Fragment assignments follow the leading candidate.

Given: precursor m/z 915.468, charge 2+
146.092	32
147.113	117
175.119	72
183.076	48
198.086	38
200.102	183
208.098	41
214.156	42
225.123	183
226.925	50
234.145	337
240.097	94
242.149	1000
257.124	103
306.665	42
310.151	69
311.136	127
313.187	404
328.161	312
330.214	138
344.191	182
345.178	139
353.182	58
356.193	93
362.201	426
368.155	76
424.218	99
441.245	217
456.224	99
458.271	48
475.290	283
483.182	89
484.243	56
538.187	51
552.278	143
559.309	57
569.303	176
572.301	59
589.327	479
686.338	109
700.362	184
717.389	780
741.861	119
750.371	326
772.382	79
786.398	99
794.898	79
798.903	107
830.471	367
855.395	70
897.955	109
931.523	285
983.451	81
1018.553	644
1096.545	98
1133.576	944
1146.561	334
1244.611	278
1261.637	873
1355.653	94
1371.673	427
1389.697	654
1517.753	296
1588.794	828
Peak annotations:
- 147.113: y1
- 234.145: y2
- 362.201: y3
- 475.290: y4
- 589.327: y5
- 717.389: y6
- 830.471: y7
- 931.523: y8
- 1018.553: y9
- 1133.576: y10
- 1261.637: y11
- 1389.697: y12
- 1517.753: y13
- 1588.794: y14
- 794.898: y14^2+
- 242.149: b2
- 313.187: b3
- 441.245: b4
- 569.303: b5
- 1355.653: b12
- 344.191: y3-H2O
- 345.178: y3-NH3
- 572.301: y5-NH3
- 700.362: y6-NH3
- 1244.611: y11-NH3
- 1371.673: y12-H2O
- 750.371: y13-H2O^2+
- 225.123: b2-NH3
- 424.218: b4-NH3
- 552.278: b5-NH3
- 214.156: a2
- 200.102: int. QA
- 257.124: int. QQ
- 328.161: int. QAQ
- 356.193: int. IQN
Best hit: LQAQQQDSTIQNLQSK (confidence 0.99)
Calculated mass: 1828.9279 Da | Matched intensity: 83% | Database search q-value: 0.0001 | Precursor neutral mass: 1828.921 Da | Residues whose order the peaks leave open: L1-Q2

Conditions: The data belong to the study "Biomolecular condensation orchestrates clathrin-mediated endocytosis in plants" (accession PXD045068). The material is from Arabidopsis thaliana. Sample details: strain: PSB-D; material: cell suspension culture. The protease here was trypsin. Instrument of acquisition: Q Exactive.